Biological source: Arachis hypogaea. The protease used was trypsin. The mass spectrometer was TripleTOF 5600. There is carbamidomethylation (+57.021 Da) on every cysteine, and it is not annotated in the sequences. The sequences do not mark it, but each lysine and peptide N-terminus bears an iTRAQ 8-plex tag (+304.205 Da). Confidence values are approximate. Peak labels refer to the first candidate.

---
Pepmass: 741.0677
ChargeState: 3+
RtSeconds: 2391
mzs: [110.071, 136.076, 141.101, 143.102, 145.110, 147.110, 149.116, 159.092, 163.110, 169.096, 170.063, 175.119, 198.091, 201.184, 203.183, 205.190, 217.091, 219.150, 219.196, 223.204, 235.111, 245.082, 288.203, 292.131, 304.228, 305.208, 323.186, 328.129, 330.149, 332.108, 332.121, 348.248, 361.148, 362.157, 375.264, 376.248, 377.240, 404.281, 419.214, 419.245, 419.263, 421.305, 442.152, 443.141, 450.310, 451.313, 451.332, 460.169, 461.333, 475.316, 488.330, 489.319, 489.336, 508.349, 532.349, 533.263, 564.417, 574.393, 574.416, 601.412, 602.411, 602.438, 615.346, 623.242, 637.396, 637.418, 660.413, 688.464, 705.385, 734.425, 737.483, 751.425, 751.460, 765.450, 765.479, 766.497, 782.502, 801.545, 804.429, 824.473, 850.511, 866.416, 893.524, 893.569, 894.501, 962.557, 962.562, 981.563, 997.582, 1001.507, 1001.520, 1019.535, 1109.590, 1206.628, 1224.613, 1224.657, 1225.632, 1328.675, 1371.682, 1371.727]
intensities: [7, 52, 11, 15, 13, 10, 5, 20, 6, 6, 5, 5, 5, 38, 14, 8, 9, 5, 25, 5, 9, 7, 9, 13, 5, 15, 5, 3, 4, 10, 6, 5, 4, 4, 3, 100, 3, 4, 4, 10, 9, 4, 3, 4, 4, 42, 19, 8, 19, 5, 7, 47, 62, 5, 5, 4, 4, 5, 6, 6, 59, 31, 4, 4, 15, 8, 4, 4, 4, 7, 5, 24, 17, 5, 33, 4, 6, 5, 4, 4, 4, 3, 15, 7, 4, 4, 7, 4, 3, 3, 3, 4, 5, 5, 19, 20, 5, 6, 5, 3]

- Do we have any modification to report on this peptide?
  Nope.

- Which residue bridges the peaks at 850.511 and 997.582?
  Between the peaks lies a gap of 147.071, matching phenylalanine (F), for which the residue mass is 147.068.

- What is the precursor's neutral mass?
  In daltons, 2220.181, from (m/z − 1.00728) × 3.

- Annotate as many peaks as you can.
  136.076,immonium Y
159.092,immonium W
292.131,int(YQ)
332.108,int(SED)
348.248,a1
376.248,b1
451.313,y1
460.169,int(QSED)
461.333,a2
489.336,b2
574.416,a3
602.411,b3
637.396,y2
734.425,y3-NH3
737.483,a4
765.479,b4
850.511,y4
893.524,b5
962.562,b6-H2O
997.582,y5
1206.628,b8-H2O
1224.613,y7-NH3
1224.657,b8
1328.675,y8
1371.727,b9

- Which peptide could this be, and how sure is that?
  AILYQSEDFVNWK 0.99

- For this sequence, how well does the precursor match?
  -10.2 ppm, based on a calculated m/z of 741.0753.

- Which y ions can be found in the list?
  y1, y2, y4, y5 and y8.